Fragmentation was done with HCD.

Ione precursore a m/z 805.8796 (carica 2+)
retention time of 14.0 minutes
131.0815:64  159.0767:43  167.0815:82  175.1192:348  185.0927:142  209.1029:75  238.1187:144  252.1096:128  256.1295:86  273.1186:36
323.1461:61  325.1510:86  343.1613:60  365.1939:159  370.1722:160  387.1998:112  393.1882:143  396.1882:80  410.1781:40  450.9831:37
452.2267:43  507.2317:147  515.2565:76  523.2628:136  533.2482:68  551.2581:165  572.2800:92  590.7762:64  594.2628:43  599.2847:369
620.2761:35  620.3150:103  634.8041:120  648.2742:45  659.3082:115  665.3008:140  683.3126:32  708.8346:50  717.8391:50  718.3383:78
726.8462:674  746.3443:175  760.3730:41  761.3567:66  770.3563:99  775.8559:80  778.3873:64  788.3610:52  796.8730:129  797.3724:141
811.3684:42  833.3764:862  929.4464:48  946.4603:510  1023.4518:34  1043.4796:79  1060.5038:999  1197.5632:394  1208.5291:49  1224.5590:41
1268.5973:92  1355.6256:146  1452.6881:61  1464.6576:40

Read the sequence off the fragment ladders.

From precursor m/z 805.8796 and charge 2+, the neutral mass comes to 1609.745 Da.

y ions read from the C-terminal end; the starting point is water plus a proton (19.018):
y1 175.1192: +156.1014 = R
y3 387.1998: +212.0806 = perhaps D + P (order unknown)
y? 515.2565: +128.0567 = perhaps Q, or A + G (order unknown)
y? 572.2800: +57.0235 = G
y? 659.3082: +87.0282 = S
y? 746.3443: +87.0361 = S
y? 833.3764: +87.0321 = S
y? 946.4603: +113.0839 = L/I
y? 1060.5038: +114.0435 = N
y? 1197.5632: +137.0594 = H
y? 1268.5973: +71.0341 = A
y? 1355.6256: +87.0283 = S
y? 1452.6881: +97.0625 = P
Taking the last y ion from MH+ leaves 158.06 = perhaps A + S, or G + T (order unknown)

b ions read from the N-terminal end; the starting point is a proton (1.007):
b2 159.0767: +158.0694 = perhaps A + S, or G + T (order unknown)
b3 256.1295: +97.0528 = P
b4 343.1613: +87.0318 = S
b6 551.2581: +208.0968 = perhaps A + H (order unknown)
b7 665.3008: +114.0427 = N
b8 778.3873: +113.0865 = L/I
b? 1224.5590: +446.1717 = residues left unassigned
Last b -> MH+ - H2O (whole peptide): 368.18 = residues left unassigned

Together the steps give [158.0694 Da]PSAHNLSSSG[128.0567 Da][212.0806 Da]R, with each open stretch written as its mass. Each L may be isoleucine.

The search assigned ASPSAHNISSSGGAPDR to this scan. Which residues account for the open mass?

The gap of 158.0694 is AS, calculated 158.069.
The gap of 128.0567 is GA, calculated 128.059.
The gap of 212.0806 is PD, calculated 212.080.
Calculated mass 1609.744 Da; observed 1609.745 Da.

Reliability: secure, 99%
Identified fragments: 1060.50: y11; 833.38: y9; 726.85: y15 2+; 946.46: y10; 1197.56: y12; 599.28: y12 2+; 175.12: y1; 746.34: y8; 551.26: b6; 370.17: y3-NH3; 365.19: internal HNI; 507.23: internal PSAHN; 1355.63: y14; 238.12: b3-H2O; 393.19: internal PSAH; 185.09: internal SP; 797.37: parent-NH3 2+; 665.30: b7; 523.26: a6; 796.87: parent-H2O 2+; 252.11: internal HN; 634.80: y13 2+; 659.31: y7; 387.20: y3; 620.32: internal PSAHNI; 770.36: y16 2+; 1268.60: y13; 572.28: y6; 325.15: b4-H2O; 256.13: b3; 167.08: internal SP-H2O; 396.19: b5-H2O; 1043.48: y11-NH3; 718.34: y15-NH3 2+; 515.26: y5; 209.10: internal AH; 533.25: b6-H2O; 761.36: b8-NH3; 778.39: b8; 590.78: y12-NH3 2+; 131.08: a2; 1452.69: y15; 323.15: internal AHN; 343.16: b4; 717.84: y15-H2O 2+; 648.27: b7-NH3; 159.08: b2; 452.23: internal HNIS; 1224.56: b14; 760.37: b8-H2O; 410.18: internal SAHN; 273.12: y2-NH3